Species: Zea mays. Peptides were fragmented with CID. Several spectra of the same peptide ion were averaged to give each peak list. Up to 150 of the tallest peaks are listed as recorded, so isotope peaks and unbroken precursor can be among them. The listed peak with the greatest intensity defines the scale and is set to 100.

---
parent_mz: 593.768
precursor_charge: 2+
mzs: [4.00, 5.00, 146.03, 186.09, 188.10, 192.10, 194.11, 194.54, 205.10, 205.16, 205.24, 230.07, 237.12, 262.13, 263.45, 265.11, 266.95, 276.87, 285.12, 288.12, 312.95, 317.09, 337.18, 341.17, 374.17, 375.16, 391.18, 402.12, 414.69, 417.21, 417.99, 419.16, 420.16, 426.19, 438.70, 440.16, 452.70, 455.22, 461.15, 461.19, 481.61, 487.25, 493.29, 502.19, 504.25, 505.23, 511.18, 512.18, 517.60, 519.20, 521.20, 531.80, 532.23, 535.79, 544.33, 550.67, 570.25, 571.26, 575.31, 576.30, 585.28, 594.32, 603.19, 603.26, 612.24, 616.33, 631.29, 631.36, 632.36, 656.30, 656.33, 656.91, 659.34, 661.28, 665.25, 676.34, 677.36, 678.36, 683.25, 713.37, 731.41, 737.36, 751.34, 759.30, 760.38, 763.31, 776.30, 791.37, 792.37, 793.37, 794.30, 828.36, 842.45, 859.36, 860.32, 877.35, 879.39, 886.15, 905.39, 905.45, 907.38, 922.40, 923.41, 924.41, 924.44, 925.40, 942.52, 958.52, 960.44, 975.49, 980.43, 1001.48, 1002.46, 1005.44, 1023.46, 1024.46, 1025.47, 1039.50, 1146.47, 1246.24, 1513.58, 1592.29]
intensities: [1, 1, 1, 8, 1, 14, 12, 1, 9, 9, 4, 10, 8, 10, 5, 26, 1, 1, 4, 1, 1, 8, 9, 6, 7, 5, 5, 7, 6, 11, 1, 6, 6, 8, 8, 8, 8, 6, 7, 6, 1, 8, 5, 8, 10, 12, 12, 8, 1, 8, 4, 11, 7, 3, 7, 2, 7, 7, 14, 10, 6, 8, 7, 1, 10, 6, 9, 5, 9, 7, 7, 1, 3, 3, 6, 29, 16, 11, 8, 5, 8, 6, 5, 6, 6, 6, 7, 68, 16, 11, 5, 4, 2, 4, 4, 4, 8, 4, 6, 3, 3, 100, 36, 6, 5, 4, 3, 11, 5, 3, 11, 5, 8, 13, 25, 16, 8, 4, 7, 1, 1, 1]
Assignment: YTMDTALEDK (confidence 0.99)
Mods: none; Formula: C50H79N11O20S; Theoretical neutral mass: 1185.5224 Da; Intensity explained: 47%; Cleavages seen: 8 of 9; Order not fixed by the main ion series: D9-K10
Fragment matches: y(2) = 262.13 | y(3) = 391.18 | y(4) = 504.25 | y(5) = 575.31 | y(6) = 676.34 | y(7) = 791.37 | y(8) = 922.40 | y(9) = 1023.46 | b(2) = 265.11 | b(4) = 511.18 | b(5) = 612.24 | b(6) = 683.25 | y(4)-NH3 = 487.25 | y(8)-NH3 = 905.39 | y(8)-H2O 2+ = 452.70 | y(9)-H2O = 1005.44 | b(6)-H2O = 665.25 | b(8)-H2O = 907.38 | a(2) = 237.12 | b(4) M+1 = 512.18 | y(7) M+1 = 792.37 | y(7) M+2 = 793.37 | y(8) M+1 = 923.41 | y(8) M+2 = 924.41 | y(8) M+3 = 925.40 | y(9) M+1 = 1024.46 | y(9) M+2 = 1025.47